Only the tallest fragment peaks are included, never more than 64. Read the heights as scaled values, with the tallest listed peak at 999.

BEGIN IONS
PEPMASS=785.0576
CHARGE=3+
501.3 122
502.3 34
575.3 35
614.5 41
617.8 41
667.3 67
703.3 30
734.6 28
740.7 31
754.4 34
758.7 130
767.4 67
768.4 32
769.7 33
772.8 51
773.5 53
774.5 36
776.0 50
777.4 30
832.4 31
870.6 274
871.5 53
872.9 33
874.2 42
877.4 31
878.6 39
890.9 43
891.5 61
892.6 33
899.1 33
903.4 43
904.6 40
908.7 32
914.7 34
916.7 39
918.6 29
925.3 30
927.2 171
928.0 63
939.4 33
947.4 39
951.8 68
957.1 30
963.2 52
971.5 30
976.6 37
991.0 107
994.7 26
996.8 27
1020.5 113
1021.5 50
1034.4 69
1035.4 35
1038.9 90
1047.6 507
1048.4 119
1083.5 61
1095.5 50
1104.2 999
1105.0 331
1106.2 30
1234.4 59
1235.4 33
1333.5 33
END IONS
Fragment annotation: 501.3 -> y4, 502.3 -> y4+i, 575.3 -> b6, 614.5 -> y5, 667.3 -> b13²⁺, 703.3 -> b7, 777.4 -> y6, 832.4 -> b8, 870.6 -> b16²⁺, 891.5 -> y7, 892.6 -> y7+i, 903.4 -> b9, 927.2 -> b17²⁺, 939.4 -> y16²⁺, 991.0 -> b18²⁺, 1020.5 -> y8, 1021.5 -> y8+i, 1034.4 -> b10, 1035.4 -> b10+i, 1047.6 -> y18²⁺ or b19²⁺, 1104.2 -> b20²⁺, 1234.4 -> b12, 1235.4 -> b12+i, 1333.5 -> b13
Best match: TSATDVQEAMAEVENYLQILK, probability 99%
Modifications: none | Theoretical neutral mass: 2352.1519 Da | Error: -0.4 ppm | Intensity explained: 59% | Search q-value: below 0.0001 | Order taken from the database: T1-D5, A11-E12

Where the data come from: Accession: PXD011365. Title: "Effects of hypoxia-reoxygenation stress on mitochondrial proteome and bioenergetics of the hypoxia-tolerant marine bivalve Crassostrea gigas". Organism: Magallana gigas. The sample: material: gill mitochondria; extract: phosphoprotein-enriched mitochondrial proteins. Proteins were digested with trypsin. Low-resolution MS/MS; allow 0.5 m/z on fragment masses.